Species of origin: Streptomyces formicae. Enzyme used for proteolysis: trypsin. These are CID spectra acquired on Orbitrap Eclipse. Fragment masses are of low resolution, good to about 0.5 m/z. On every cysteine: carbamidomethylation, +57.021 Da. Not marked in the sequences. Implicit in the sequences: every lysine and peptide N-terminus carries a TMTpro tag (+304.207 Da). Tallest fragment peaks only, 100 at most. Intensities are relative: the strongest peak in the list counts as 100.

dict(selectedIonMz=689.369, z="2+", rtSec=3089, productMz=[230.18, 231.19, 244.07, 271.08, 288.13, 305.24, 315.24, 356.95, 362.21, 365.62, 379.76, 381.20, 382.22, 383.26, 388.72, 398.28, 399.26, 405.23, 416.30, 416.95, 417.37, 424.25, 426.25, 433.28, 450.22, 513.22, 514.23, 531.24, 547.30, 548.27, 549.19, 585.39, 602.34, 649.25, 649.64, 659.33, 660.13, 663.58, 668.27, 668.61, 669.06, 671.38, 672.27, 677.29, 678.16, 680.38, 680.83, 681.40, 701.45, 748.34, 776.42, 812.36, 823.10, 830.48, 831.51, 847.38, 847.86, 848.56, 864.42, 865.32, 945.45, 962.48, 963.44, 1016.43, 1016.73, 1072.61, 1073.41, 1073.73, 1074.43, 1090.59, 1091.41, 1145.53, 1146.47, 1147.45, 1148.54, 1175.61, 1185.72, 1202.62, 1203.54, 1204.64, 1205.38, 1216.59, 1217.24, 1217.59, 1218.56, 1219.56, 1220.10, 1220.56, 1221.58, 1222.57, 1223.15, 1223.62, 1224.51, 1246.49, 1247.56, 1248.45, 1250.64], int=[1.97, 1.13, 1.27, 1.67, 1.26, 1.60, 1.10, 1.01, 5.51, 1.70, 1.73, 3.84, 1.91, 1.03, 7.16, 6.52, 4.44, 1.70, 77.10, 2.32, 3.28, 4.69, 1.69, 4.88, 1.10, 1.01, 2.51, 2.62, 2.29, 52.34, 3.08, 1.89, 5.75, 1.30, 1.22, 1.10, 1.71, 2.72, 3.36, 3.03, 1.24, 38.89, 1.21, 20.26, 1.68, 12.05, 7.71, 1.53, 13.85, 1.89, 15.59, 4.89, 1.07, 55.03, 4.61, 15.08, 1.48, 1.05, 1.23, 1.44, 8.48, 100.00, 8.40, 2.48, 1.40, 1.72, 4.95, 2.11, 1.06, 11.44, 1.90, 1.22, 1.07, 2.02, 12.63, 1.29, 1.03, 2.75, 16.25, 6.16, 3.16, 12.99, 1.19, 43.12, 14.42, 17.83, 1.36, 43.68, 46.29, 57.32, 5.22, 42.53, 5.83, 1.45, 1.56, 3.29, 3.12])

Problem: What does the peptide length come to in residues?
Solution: 10 residues.

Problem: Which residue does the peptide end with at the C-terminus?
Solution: It is arginine (R).

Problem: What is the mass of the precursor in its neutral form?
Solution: Neutral mass = 2 × (m/z − 1.00728) = 1376.723 Da.

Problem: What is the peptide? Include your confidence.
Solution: GADEVADQLR - 99%

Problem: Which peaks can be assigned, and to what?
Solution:
* 416.30 = y(3)
* 602.34 = y(5)
* 701.45 = y(6)
* 830.48 = y(7)
* 945.45 = y(8)
* 1016.43 = y(9)
* 362.21 = b(1)
* 433.28 = b(2)
* 548.27 = b(3)
* 677.29 = b(4)
* 776.42 = b(5)
* 847.38 = b(6)
* 962.48 = b(7)
* 1090.59 = b(8)
* 1203.54 = b(9)
* 398.28 = y(3)-H2O
* 514.23 = y(4)-NH3
* 812.36 = y(7)-H2O
* 680.38 = prec-H2O 2+
* 549.19 = b(3) 13C
* 678.16 = b(4) 13C
* 831.51 = y(7) 13C
* 963.44 = b(7) 13C
* 1091.41 = b(8) 13C
* 1204.64 = b(9) 13C

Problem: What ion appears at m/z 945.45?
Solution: That peak, m/z 945.45, is y(8): the last 8 residues (DEVADQLR), charge 1+.

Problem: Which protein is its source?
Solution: Agmatinase (speB, A0ABY3WT30), residues 220 to 229; it is shared, with other genes numbering 1.

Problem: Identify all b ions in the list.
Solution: b1, b2, b3, b4, b5, b6, b7, b8 and b9.